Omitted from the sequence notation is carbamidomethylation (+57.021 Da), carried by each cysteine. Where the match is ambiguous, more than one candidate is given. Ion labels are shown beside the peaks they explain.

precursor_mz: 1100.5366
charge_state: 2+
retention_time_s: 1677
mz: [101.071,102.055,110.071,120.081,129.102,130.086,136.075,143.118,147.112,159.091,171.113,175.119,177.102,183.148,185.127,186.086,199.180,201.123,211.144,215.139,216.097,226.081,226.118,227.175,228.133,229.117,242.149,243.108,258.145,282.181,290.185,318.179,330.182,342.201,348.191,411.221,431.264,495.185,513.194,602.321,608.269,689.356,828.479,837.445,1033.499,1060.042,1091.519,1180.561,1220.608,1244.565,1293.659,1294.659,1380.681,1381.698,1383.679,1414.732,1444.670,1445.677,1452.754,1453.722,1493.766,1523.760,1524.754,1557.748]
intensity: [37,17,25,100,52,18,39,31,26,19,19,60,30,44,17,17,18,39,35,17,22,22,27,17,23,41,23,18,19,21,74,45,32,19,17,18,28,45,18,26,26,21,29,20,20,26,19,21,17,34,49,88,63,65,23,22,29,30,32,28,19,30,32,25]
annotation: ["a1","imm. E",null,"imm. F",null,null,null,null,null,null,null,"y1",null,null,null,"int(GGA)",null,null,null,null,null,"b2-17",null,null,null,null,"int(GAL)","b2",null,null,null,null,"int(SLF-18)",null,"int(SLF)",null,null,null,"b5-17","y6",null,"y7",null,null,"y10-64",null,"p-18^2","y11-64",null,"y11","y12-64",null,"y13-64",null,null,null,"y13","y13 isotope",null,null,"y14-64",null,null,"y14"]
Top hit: QNEGTILSLFNM(+15.99)FSGGALER
Probability correct: 90%
Chemical formula: C95H150N26O32S | Theoretical neutral mass: 2199.0630 Da

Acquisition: Protease: trypsin. Instrument = Q Exactive HF; fragmentation = HCD.